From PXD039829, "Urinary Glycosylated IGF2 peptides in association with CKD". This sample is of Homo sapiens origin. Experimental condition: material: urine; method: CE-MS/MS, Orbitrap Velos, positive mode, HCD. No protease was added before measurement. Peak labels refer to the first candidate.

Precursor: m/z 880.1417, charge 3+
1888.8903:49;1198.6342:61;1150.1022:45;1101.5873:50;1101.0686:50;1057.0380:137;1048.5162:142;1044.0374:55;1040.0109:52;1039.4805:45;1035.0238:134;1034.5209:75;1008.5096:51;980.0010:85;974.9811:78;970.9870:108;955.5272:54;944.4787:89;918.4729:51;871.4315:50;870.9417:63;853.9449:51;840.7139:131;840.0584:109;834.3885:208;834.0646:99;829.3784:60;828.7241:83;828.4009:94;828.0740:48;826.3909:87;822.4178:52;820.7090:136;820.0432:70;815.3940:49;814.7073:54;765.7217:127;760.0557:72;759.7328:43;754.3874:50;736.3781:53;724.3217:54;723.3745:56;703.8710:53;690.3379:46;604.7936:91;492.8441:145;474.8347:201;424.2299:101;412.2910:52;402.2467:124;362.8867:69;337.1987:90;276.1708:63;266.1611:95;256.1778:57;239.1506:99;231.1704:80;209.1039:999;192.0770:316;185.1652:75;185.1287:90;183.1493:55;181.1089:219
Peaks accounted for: 231.1704 [y2 +VL], 209.1039 [b2 +AH], 337.1987 [b3 +K], 424.2299 [b4 +S], 723.3745 [b7 +EVA], 703.8710 [b12^2], 974.9811 [b17^2], 1048.5162 [b18^2 +F], 1101.5873 [y10-18], 1040.0109 [b18-17^2], 181.1089 [a2], 412.2910 [KALV internal]
Match: AHKSEVAHRFKDLGEENFKALVL (0.90)
Modified residues: none | Formula: C119H188N34O34 | Mass error: +0.2 ppm | Explained intensity: 31% | Cleavages seen: 8 of 22 | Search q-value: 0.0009 | Protein match: Albumin (ALB, P02768) | Protein positions: 26-48 | Order not shown by the fragments: A1-H2, E5-A7, H8-D12, L13-N17, K19-L21, V22-L23